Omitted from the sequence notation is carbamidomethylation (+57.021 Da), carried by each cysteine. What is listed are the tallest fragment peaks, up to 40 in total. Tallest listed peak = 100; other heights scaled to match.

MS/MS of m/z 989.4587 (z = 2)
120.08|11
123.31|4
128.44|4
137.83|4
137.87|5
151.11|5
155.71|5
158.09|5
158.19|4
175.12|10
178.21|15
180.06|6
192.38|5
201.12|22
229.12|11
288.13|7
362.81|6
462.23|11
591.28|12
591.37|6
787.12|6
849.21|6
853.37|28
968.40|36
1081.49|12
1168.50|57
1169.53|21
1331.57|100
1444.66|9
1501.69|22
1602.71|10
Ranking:
1. DIFTGLYSLDFDETGER (confident, 99%)
Modified residues: none; Formula: C88H128N20O32; Explained intensity: 77%; Backbone bonds with an ion: 12 of 16; Taxon: Trichoplusia ni; Order not shown by the fragments: D1-I2, F11-D12, T14-E16
Peak identities:
- 120.08: imm F
- 158.09: y1-NH3+
- 175.12: y1+
- 201.12: a2+
- 229.12: b2+
- 462.23: y4+
- 591.28: y5+
- 853.37: y7+
- 968.40: y8+
- 1081.49: y9+
- 1168.50: y10+
- 1331.57: y11+
- 1444.66: y12+
- 1501.69: y13+
- 1602.71: y14+

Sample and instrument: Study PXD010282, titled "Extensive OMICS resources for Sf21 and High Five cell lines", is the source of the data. The study's record names Spodoptera frugiperda and Trichoplusia ni. Conditions of this sample: strain: High Five; material: cells; extract: tryptic peptides, high pH reversed-phase prefractionated; method: MaxQuant Andromeda peak list, HCD FTMS. Digestion: trypsin. Fragment m/z values are singly charged equivalents where a charge could be assigned, and as recorded otherwise.